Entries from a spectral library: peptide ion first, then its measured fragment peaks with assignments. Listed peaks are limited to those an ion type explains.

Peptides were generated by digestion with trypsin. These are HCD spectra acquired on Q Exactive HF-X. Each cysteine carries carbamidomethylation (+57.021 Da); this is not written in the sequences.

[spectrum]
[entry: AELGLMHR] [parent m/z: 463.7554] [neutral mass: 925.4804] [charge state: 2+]
mz, I(rel), assignment
102.057, 15.8, immonium E
104.055, 25.2, immonium M
173.095, 71.4, a2
175.122, 22.1, y1
201.090, 74.0, b2
307.171, 14.7, y5++
312.182, 17.7, y2
363.713, 28.2, y6++
419.227, 10.5, y7-H2O++
443.224, 32.0, y3
556.309, 20.5, y4
613.333, 100.0, y5
726.419, 70.7, y6
Match probability: 99%

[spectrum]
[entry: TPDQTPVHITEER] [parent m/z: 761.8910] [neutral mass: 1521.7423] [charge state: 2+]
mz, I(rel), assignment
171.115, 45.5, a2
175.121, 23.7, y1
304.166, 23.0, y2
442.201, 19.3, b4
490.770, 13.2, y8++
515.258, 15.9, a5
534.261, 16.4, y4
543.249, 27.2, b5
596.811, 16.7, y10-NH3++
647.345, 15.2, y5
662.839, 21.7, y11++
711.365, 31.0, y12++
752.882, 30.4, parent-H2O++
784.408, 20.9, y6
980.532, 100.0, y8
1081.582, 19.3, y9
Match probability: 99%